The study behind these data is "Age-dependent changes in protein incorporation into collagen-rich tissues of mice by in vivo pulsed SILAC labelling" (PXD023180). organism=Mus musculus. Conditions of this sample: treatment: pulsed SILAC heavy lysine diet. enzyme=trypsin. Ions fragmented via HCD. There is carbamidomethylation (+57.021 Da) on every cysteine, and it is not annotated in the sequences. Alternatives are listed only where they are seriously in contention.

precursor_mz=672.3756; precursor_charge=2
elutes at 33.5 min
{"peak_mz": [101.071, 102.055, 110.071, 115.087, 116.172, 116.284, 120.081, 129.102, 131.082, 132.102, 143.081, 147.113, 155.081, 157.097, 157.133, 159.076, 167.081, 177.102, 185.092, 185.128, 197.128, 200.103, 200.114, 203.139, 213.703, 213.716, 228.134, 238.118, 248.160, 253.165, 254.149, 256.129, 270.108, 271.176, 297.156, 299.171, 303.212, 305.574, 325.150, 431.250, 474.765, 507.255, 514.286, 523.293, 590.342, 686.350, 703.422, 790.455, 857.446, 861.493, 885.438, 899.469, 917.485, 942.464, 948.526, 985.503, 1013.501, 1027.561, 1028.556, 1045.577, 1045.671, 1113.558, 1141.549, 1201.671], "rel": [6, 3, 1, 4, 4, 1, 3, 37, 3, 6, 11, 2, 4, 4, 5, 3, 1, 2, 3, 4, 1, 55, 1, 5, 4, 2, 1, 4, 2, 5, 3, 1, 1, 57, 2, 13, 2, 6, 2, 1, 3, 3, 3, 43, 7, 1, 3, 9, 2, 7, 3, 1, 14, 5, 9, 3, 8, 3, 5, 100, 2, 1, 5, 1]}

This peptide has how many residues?
13 residues long.

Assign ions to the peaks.
ion	m/z
a2+	115.087
y1-H2O+	129.102
internal-SA-CO	131.082
b2+	143.081
y1+	147.113
internal-GV	157.097
internal-SA	159.076
internal-PS-H2O	167.081
internal-PS	185.092
internal-VP	197.128
b3+	200.103
internal-AGV	228.134
internal-PSA-H2O	238.118
internal-GVP	254.149
internal-PSA	256.129
a4+	271.176
b4+	299.171
y2+	303.212
y7++	431.250
y8++	474.765
y9-H2O++	514.286
y9++	523.293
y4+	590.342
y5+	703.422
y6+	790.455
y7+	861.493
y8+	948.526
y9-H2O+	1027.561
y9-NH3+	1028.556
y9+	1045.577
y11+	1201.671

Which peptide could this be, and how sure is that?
{"AAGVPSASITWRK": "99%"}

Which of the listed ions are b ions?
b2, b3 and b4.

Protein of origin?
Basement membrane-specific heparan sulfate proteoglycan core protein (Hspg2, Q05793), residues 1978 to 1990.